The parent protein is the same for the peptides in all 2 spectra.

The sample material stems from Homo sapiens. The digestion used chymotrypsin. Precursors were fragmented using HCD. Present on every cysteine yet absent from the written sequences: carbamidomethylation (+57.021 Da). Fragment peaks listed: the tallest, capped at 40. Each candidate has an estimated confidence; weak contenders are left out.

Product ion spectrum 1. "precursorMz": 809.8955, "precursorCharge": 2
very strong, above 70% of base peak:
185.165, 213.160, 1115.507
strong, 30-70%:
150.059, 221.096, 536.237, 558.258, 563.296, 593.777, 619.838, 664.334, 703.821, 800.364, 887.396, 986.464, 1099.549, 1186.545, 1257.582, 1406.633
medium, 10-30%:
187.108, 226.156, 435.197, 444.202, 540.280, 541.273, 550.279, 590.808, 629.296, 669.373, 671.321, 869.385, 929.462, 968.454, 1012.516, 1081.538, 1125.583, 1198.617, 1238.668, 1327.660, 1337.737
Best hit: VLPKEGQMESVEAAM (99%)
What each peak is: 150.059 = y1; 185.165 = a2; 187.108 = internal SV; 213.160 = b2; 221.096 = y2; 226.156 = internal PK; 540.280 = internal PKEGQ; 541.273 = b10-H2O++; 550.279 = b10++; 590.808 = b11-H2O++; 664.334 = b12++; 671.321 = internal PKEGQM; 703.821 = y13++; 1012.516 = b9; 1081.538 = b10-H2O; 1099.549 = b10; 1198.617 = b11; 1327.660 = b12; 1406.633 = y13

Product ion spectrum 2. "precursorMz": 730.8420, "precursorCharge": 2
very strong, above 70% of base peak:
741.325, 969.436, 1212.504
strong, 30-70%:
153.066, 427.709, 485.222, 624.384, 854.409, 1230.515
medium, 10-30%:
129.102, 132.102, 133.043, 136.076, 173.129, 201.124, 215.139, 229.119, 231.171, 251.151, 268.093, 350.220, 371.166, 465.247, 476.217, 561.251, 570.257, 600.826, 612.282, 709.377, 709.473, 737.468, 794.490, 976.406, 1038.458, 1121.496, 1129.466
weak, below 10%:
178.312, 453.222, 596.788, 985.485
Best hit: HLVDM[Oxidation]ELN[Deamidated]CTVL (99%)
What each peak is: 132.102 = y1; 133.043 = imm(C(cam)); 173.129 = internal TV-CO; 201.124 = internal TV; 229.119 = internal LN[Deamidated]; 231.171 = y2; 251.151 = b2; 350.220 = b3; 371.166 = b6++; 427.709 = b7++; 465.247 = b4; 476.217 = b8-H2O++; 485.222 = b8++; 612.282 = b5; 741.325 = b6; 854.409 = b7; 969.436 = b8; 1129.466 = b9; 1212.504 = b10-H2O; 1230.515 = b10

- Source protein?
  Thyroxine-binding globulin (SERPINA7, P05543).

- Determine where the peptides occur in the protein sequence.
  HLVDMELNCTVL (246-257), VLPKEGQMESVEAAM (270-284).

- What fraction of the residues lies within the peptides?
  7% (27 of 415 residues).